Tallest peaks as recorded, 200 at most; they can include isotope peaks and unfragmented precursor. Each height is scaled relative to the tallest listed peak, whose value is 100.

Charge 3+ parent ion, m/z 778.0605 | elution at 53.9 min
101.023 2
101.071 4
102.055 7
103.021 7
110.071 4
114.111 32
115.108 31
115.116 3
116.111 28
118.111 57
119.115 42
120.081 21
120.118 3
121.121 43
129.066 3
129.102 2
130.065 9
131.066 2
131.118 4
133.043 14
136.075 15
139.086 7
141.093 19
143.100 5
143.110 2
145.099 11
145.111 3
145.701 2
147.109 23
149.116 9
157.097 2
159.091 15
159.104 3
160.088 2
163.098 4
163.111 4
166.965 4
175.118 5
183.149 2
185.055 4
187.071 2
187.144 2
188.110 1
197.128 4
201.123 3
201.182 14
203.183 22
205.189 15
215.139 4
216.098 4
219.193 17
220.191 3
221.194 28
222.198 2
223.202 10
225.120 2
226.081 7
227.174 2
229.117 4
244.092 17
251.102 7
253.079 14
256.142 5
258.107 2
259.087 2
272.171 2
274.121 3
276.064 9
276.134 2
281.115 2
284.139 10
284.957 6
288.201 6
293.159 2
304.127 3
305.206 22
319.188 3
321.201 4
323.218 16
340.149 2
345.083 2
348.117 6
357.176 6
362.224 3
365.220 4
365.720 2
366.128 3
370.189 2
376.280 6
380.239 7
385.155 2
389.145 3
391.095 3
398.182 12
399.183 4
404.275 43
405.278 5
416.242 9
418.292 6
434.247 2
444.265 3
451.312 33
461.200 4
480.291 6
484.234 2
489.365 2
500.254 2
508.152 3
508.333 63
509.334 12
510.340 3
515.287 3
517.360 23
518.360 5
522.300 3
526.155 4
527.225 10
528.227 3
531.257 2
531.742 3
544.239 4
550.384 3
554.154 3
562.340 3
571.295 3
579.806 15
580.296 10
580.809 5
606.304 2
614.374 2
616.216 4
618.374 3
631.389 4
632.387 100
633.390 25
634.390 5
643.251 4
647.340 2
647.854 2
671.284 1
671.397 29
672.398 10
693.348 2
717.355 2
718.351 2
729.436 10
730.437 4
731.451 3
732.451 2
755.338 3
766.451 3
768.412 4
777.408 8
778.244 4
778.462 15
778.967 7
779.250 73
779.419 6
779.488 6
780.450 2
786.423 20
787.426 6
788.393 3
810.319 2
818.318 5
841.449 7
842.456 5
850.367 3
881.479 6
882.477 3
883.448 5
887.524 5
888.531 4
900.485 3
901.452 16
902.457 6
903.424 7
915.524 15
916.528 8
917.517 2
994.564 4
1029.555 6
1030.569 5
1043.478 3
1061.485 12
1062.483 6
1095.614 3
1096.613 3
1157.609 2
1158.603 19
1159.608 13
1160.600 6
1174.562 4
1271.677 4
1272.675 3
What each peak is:
ion	m/z
imm E	102.055
tag reporter	114.111
tag reporter	115.108
tag reporter	115.116
tag reporter	116.111
tag reporter	118.111
tag reporter	119.115
tag reporter	120.118
tag reporter	121.121
imm C(cam)	133.043
imm Y	136.075
imm W	159.091
int LD-CO	201.123
int NE-CO	216.098
int NE-H2O	226.081
int LD	229.117
int NE	244.092
int PW-CO	256.142
int LC[+57.0215]	274.121
int C[+57.0215]D	276.064
int PW	284.139
int NEL	357.176
a1	376.280
int LC[+57.0215]D	389.145
int PWN	398.182
int PWN isotope	399.183
b1	404.275
b1 isotope	405.278
y1	451.312
a2	489.365
y2	508.333
y2 isotope	509.334
y2 2nd isotope	510.340
b2	517.360
b2 isotope	518.360
int C[+57.0215]DN[+0.9840]Y	554.154
b3-H2O	614.374
b3	632.387
b3 isotope	633.390
b3 2nd isotope	634.390
y3	671.397
y3 isotope	672.398
b4	729.436
b4 isotope	730.437
y4-H2O	768.412
y4	786.423
y4 isotope	787.426
y5-H2O	883.448
a5	887.524
a5 isotope	888.531
y5	901.452
y5 isotope	902.457
b5	915.524
b5 isotope	916.528
b6	1029.555
y6-H2O	1043.478
y6	1061.485
y6 isotope	1062.483
b7	1158.603
b7 isotope	1159.608
y7	1174.562
b8	1271.677
b8 isotope	1272.675
Possible peptides:
  [+304.2054]-VLDPWNELC[+57.0215]DN[+0.9840]YGK[+304.2054] [very high, 99%]
PTMs: an iTRAQ 8-plex tag on the N-terminus, carbamidomethylation on C9, deamidation on N11 and an iTRAQ 8-plex tag on K14 | Chemical formula: C90[13C]14H158N24[15N]2O32S | Monoisotopic mass: 2331.1667 Da | Explained intensity: 55% | Bonds covered: 13 of 13 | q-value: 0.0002 | Order not fixed by the main ion series: none

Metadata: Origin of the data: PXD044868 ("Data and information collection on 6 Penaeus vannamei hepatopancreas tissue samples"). Species of origin: Penaeus vannamei. Conditions of this sample: material: hepatopancreas; treatment: white spot syndrome virus infection; time: 12 h post infection. Enzyme: trypsin. Instrument = Q Exactive HF.